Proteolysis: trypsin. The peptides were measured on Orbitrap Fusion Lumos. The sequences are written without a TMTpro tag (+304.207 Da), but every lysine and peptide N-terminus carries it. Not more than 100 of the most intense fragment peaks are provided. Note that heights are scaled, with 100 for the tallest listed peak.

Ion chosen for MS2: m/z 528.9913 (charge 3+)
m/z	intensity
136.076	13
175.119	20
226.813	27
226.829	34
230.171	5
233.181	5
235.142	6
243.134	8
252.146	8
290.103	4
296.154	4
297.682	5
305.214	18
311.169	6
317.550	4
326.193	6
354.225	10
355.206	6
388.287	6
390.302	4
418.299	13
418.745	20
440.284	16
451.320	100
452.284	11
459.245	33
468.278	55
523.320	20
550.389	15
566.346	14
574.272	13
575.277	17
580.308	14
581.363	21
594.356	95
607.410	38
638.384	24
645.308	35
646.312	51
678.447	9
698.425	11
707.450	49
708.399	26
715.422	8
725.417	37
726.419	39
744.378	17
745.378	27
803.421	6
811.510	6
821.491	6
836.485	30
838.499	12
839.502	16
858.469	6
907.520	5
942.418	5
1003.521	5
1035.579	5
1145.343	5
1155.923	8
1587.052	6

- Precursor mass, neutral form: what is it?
  Evaluating 3 × (m/z − 1.00728) gives 1583.952 Da.

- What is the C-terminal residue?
  The residue is lysine (K).

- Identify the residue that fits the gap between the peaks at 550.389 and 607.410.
  Taking the difference yields 57.021, in agreement with glycine (G), residue mass 57.021.

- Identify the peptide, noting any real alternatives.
  FAALEAAGVK
Confidence: 99%

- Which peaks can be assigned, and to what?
  intact tag 305.214
y(1) 451.320
b(1) 452.284
b(2) 523.320
y(2) 550.389
b(3) 594.356
y(3) 607.410
y(4) 678.447
b(5) 836.485
b(6) 907.520
b(8) 1035.579
Probably mixed in: YIGSLVADFHR (3+, m/z 527.96): y(1) 175.119, y(3) 459.245, y(4) 574.272, b(2) 581.363, b(3) 638.384, y(5) 645.308, b(4) 725.417, y(6) 744.378, b(5) 838.499